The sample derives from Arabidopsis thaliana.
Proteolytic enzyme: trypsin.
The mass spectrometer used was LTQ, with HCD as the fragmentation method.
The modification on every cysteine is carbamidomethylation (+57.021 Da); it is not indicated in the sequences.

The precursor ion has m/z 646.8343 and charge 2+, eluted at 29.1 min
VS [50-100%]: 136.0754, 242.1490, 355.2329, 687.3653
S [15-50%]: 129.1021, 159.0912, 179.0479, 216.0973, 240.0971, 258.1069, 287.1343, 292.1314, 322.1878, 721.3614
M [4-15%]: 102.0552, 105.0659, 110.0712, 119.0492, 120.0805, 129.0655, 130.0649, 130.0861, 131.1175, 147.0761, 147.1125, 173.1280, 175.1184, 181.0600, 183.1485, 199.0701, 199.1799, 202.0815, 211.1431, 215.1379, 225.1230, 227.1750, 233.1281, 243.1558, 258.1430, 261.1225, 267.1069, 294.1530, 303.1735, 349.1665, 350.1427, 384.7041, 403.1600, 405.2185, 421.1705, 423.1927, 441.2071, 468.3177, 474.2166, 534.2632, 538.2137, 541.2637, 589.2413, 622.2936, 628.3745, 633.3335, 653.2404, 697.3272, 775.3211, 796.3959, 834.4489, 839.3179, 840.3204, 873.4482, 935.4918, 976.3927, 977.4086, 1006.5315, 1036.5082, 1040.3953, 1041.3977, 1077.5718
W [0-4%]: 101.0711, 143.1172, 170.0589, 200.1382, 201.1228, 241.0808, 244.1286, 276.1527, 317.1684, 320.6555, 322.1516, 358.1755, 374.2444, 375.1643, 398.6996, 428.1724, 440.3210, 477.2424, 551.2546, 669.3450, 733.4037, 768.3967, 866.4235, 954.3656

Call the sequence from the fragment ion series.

With a charge of 2+, the precursor at m/z 646.8343 amounts to 1291.654 Da as a neutral molecule.

Beginning at water plus a proton (19.018), read the y ions from the C-terminus:
y1 175.1184: +156.1006 = R
y2 322.1878: +147.0694 = F
y4 551.2546: +229.0668 = maybe D + N; order not shown
y5 622.2936: +71.0390 = A
y6 721.3614: +99.0678 = V
y7 834.4489: +113.0875 = L/I
y8 935.4918: +101.0429 = T
y9 1006.5315: +71.0397 = A
y10 1077.5718: +71.0403 = A
Step from the final y ion to the whole peptide (MH+): 215.09 = maybe N + T, or Q + S; order not shown

b-ion ladder, read starting at the N-terminus, from a single proton (1.007):
b2 216.0973: +215.0900 = maybe N + T, or Q + S; order not shown
b3 287.1343: +71.0370 = A
b4 358.1755: +71.0412 = A

Sequence with mass gaps: <gap 215.0900>AATLVA<gap 229.0668>FR. Each L may be isoleucine.

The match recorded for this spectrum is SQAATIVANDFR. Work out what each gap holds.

215.0900: SQ, 215.091 by calculation
229.0668: ND, 229.070 by calculation
Its calculated mass is 1291.652 Da, and the precursor gives 1291.654.

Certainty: high
Fragment ions: {"y1+": 175.1184, "y2+": 322.1878, "y4+": 551.2546, "y5+": 622.2936, "y6+": 721.3614, "y7+": 834.4489, "y8+": 935.4918, "y9+": 1006.5315, "y10+": 1077.5718, "b2+": 216.0973, "b3+": 287.1343, "b4+": 358.1755, "b2-NH3+": 199.0701, "b5-H2O+": 441.2071, "immonium Q": 101.0711, "immonium F": 120.0805}
Likely also present: YPIEHGVVSNWDDM(ox)EK (3+, m/z 645.62): y1+ 147.1125, b2+ 261.1225, y2+ 276.1527, y3+ 423.1927, y4+ 538.2137, y5+ 653.2404, b6+ 697.3272, b7+ 796.3959, y6+ 839.3179, y8+ 1040.3953